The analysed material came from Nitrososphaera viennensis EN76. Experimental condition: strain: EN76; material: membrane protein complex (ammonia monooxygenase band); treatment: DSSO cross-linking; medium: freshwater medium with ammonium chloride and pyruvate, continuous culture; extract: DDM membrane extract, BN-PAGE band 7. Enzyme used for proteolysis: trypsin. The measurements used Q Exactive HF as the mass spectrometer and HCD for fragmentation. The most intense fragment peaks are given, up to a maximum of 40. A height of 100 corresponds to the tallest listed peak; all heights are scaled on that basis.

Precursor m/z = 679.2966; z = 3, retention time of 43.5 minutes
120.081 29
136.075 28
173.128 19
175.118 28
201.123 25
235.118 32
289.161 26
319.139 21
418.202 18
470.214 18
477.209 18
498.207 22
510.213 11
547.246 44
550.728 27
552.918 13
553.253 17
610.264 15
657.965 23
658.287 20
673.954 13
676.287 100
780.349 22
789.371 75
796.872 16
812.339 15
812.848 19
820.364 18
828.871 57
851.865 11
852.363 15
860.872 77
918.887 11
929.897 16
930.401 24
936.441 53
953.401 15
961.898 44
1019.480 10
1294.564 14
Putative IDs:
#1 ISDPHQM[Oxidation]QM[Oxidation]FLEEENR (very strong, 99%)
Modified residues: oxidation on M7 and oxidation on M9 | Chemical formula: C84H130N24O31S2 | Error: -4.7 ppm | Source protein: Archaeal thermosome (ths5, A0A060HJE7) | Residues: 264-279 | Measured neutral mass: 2034.868 Da
Annotated peaks:
120.081 29 immonium F
136.075 28 ?
173.128 19 a2
175.118 28 y1
201.123 25 b2
235.118 32 int(PH)
289.161 26 y2
319.139 21 ?
418.202 18 y3
470.214 18 ?
477.209 18 b8^2+
498.207 22 ?
510.213 11 int(PHQM[Oxidation])
547.246 44 y4
550.728 27 b9^2+
552.918 13 ?
553.253 17 ?
610.264 15 ?
657.965 23 parent-CH4SO^3+
658.287 20 ?
673.954 13 ?
676.287 100 y5
780.349 22 y12-CH4SO^2+
789.371 75 y6
796.872 16 ?
812.339 15 y12^2+
812.848 19 y12^2+ M+1
820.364 18 ?
828.871 57 y13-CH4SO^2+
851.865 11 y13-H2O^2+
852.363 15 y13-NH3^2+
860.872 77 y13^2+
918.887 11 ?
929.897 16 y15-CH4SO^2+
930.401 24 y15-CH4SO^2+ M+1
936.441 53 y7
953.401 15 ?
961.898 44 y15^2+
1019.480 10 y8-CH4SO
1294.564 14 y10-CH4SO